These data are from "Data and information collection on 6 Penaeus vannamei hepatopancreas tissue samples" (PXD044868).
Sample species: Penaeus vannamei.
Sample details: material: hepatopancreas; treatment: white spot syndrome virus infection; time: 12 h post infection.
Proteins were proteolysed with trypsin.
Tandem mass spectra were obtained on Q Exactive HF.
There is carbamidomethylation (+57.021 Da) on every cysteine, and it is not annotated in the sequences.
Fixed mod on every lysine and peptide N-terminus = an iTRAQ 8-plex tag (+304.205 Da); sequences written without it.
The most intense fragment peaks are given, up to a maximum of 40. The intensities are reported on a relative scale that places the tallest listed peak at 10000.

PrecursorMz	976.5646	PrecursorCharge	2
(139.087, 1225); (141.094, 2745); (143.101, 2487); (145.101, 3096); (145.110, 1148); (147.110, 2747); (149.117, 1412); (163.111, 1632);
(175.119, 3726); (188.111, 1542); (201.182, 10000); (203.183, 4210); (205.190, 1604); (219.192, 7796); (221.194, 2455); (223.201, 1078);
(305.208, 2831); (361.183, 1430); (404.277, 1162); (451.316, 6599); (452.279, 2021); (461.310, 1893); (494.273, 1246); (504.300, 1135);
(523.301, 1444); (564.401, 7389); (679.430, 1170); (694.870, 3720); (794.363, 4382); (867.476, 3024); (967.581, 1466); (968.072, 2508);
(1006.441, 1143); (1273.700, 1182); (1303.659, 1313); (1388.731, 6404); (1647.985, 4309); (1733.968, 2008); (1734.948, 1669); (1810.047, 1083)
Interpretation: RTPVSEAVEDIK
Confidence in the match: 0.90
Elemental formula: C71[13C]14H146N22[15N]2O27
Calculated monoisotopic mass: 1951.1200 Da
Mass error: -2.7 ppm
Backbone bonds with an ion: 5 of 11
Protein's organism: Penaeus vannamei
Precursor neutral mass: 1951.115 Da
Order taken from the database: T2-A7, V8-E9
Assignments: 451.316 is y1; 461.310 is b1; 523.301 is b7^2; 564.401 is y2; 679.430 is y3; 694.870 is b10^2; 1273.700 is b9; 1388.731 is b10